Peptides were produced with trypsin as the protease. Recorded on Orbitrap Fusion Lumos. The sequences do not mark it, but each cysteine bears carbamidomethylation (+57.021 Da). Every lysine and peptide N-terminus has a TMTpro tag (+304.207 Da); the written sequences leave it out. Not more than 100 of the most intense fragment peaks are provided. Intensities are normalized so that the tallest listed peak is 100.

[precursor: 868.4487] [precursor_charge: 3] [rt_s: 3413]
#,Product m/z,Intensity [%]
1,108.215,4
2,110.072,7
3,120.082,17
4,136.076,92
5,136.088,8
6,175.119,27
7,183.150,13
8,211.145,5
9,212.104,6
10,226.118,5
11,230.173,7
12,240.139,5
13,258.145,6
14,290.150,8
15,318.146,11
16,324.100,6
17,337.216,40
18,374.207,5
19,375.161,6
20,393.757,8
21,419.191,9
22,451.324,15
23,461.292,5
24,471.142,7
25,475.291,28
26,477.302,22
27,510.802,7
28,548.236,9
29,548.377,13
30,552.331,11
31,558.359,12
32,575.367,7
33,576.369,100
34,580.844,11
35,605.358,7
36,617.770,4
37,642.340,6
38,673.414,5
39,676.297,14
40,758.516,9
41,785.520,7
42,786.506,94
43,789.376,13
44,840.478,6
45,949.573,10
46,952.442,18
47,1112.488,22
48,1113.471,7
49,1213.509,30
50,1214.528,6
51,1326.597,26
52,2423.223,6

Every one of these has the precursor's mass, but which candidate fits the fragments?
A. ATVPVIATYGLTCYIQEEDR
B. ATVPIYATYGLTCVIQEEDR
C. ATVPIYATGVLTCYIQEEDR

ATVPIYATGVLTCYIQEEDR (C). Looking at matched b and y ions, we get 13 for A, 11 for B and 15 for C.

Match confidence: 0.90
Fragment assignments: 175.119 = y1 | 290.150 = y2 | 419.191 = y3 | 548.236 = y4 | 676.297 = y5 | 789.376 = y6 | 952.442 = y7 | 1112.488 = y8 | 1213.509 = y9 | 1326.597 = y10 | 477.302 = b2 | 576.369 = b3 | 673.414 = b4 | 786.506 = b5 | 949.573 = b6 | 558.359 = b3-H2O | 548.377 = a3 | 758.516 = a5 | 183.150 = int PI-CO | 211.145 = int PI | 258.145 = int TGV | 324.100 = int CY | 374.207 = int PIY | 136.076 = immonium Y